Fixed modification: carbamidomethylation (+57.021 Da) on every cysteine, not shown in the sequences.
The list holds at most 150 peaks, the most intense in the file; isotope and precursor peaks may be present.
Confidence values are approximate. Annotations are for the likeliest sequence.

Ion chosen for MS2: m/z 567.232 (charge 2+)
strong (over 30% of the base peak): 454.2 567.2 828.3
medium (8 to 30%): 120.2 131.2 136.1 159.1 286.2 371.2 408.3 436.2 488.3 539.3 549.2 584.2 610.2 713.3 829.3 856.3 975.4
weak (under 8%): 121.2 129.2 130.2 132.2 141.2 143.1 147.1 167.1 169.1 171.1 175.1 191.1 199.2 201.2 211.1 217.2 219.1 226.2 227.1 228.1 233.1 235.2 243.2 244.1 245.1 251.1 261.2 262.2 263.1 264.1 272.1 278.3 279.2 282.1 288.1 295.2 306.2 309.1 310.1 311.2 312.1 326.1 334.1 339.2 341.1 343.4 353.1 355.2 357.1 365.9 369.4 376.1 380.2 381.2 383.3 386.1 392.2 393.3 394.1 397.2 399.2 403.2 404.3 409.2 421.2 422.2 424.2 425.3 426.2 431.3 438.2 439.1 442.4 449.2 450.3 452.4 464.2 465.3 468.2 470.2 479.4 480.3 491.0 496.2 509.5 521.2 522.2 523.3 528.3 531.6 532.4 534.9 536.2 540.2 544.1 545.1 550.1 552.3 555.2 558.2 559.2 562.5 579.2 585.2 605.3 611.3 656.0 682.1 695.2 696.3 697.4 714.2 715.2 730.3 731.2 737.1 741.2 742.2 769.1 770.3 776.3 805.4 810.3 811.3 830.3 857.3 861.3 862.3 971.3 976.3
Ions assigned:
120.2: imm(F)
131.2: a2
136.1: imm(Y)
147.1: y1
159.1: b2
243.2: y2-H2O
261.2: y2
288.1: b3-H2O
306.2: b3
488.3: y7²⁺
584.2: y4
585.2: y4 13C
713.3: y5 or b6
810.3: y6-H2O
828.3: y6
829.3: y6 13C
975.4: y7
976.3: y7 13C
Rank 1: SAFDEYCNK
Confidence: 0.99
Competing matches: nothing close
Mods: only the fixed ones; Molecular formula: C48H68N12O18S; Calculated mass: 1132.4495 Da; Explained intensity: 26%; Measured neutral mass: 1132.449 Da

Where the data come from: Protease used: trypsin. Fragmented using HCD. MS2 resolution: low (0.5 m/z tolerance).